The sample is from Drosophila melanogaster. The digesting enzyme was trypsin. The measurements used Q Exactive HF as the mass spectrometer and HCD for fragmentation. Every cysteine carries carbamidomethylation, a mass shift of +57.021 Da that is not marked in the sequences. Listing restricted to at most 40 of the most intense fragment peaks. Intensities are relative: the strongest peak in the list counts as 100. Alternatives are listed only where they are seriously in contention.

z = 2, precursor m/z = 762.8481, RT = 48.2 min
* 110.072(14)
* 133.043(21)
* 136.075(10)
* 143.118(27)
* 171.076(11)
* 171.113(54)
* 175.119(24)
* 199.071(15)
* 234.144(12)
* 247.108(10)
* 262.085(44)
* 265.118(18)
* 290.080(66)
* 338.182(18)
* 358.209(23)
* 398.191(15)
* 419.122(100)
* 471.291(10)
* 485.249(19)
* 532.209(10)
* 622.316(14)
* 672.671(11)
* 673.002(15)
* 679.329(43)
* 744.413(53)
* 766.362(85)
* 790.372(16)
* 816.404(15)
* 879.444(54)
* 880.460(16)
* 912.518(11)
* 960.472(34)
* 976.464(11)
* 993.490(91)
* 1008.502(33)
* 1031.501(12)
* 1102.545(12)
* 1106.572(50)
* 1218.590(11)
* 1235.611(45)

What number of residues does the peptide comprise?
12 residues.

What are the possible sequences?
1. CEELNLSGHFYR: 0.99

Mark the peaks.
110.072 (immonium H); 133.043 (a1); 136.075 (immonium Y); 175.119 (y1); 262.085 (a2); 290.080 (b2); 338.182 (y2); 419.122 (b3); 485.249 (y3); 532.209 (b4); 622.316 (y4); 679.329 (y5); 766.362 (y6); 879.444 (y7); 976.464 (y8-NH3); 993.490 (y8); 1106.572 (y9); 1218.590 (y10-NH3); 1235.611 (y10)